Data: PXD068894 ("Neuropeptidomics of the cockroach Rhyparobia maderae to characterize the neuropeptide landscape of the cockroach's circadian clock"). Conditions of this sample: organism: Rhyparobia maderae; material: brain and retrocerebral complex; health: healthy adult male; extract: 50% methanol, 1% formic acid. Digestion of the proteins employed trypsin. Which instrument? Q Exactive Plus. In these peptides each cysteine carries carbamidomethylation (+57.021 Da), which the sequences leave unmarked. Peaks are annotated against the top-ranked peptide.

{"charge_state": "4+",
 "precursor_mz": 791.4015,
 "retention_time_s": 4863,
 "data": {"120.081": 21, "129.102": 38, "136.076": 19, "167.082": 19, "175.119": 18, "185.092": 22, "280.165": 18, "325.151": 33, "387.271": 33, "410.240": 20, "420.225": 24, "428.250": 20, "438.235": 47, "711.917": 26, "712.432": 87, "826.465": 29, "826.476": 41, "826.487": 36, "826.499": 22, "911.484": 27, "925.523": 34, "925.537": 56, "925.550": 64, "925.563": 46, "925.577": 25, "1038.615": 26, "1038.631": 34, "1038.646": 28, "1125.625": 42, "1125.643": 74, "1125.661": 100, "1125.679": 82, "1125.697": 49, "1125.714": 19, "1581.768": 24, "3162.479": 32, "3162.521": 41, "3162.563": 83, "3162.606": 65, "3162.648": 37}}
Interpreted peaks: none made
Possible peptides: unidentified
Measured neutral mass: 3161.577 Da